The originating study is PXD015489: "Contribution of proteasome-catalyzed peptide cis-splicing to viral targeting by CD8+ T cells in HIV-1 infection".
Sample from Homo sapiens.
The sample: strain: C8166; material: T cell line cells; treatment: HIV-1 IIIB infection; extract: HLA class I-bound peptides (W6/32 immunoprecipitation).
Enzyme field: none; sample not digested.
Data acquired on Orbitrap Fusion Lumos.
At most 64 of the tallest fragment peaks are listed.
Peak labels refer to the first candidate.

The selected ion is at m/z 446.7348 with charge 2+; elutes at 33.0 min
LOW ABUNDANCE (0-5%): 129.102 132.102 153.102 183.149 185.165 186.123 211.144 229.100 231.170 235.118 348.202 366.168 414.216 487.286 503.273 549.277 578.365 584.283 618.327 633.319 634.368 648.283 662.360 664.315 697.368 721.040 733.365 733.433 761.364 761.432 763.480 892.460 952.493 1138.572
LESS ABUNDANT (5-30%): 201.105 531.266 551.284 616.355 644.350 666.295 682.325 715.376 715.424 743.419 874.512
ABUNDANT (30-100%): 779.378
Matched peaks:
y1 +L: 132.102
y3 +SM(+15.99): 366.168
y5 +GK: 551.284
y6 +M: 682.325
y7 +P: 779.378
b2 +IP: 211.144
b7: 761.364
y5-CH4SO: 487.286
y6-CH4SO: 618.327
y6-H2O: 664.315
y7-CH4SO: 715.376
b7-CH4SO: 697.368
a2: 183.149
precursor: 892.460
internal-GK: 186.123
internal-PM-CO: 201.105
internal-PM: 229.100
internal-PMGK: 414.216
internal-PMGKSM(+15.99): 648.283
Possible identities: {"IPMGKSM(+15.99)L": 0.99}
Calculated mass: 891.4558 Da
Precursor mass error: -0.8 ppm
Explained intensity: 61%
Backbone bonds with an ion: 5 of 7
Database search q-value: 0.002
Protein: Insulin-like growth factor 2 (IGF2, P01344)
Location: 3-10
Taxon: Homo sapiens
Observed mass: 891.455 Da